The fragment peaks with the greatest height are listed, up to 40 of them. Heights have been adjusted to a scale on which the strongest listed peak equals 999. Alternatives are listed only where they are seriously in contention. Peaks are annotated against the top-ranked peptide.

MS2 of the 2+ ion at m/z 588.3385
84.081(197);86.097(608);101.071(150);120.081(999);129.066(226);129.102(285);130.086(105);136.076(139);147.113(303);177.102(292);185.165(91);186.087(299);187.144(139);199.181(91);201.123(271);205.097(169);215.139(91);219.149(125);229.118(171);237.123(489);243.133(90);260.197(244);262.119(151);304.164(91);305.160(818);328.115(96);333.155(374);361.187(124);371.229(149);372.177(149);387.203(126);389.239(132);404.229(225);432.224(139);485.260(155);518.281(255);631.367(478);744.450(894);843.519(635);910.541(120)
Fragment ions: y(1) +K (147.113), y(2) +L (260.197), y(3) +E (389.239), y(4) +E (518.281), y(5) +L (631.367), y(6) +L (744.450), y(7) +V (843.519), b(2) +AG (129.066), b(3) +G (186.087), b(4) +F (333.155), b(5) +V (432.224), y(1)-H2O (129.102), y(1)-NH3 (130.086), y(3)-H2O (371.229), a(2) (101.071), a(4) (305.160), a(5) (404.229), GF-CO internal (177.102), GF internal (205.097), LE-CO internal (215.139), LE internal (243.133), GGF internal (262.119), GFV internal (304.164), GGFV internal (361.187), LEE internal (372.177), LLEE internal (485.260), immonium K-NH3 (84.081), immonium L/I (86.097), immonium F (120.081)
Possible peptides:
1. AGGFVLLEELK [almost certain, 99%]
Mods: none
Chemical formula: C55H90N12O16
Theoretical neutral mass: 1174.6598 Da
Mass error: +2.3 ppm
Explained intensity: 83%
Bonds covered: 9 of 10
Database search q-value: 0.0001
Order not fixed by the main ion series: A1-G2

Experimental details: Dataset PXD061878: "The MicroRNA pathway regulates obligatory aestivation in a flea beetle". The sample was prepared from Psylliodes chrysocephalus. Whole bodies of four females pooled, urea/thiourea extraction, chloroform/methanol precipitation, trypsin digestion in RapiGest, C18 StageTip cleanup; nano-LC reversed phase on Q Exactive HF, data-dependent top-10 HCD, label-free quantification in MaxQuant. Sample conditions: material: whole body, adult females (pool of 4). Cleaved with trypsin. The fragments were produced by HCD.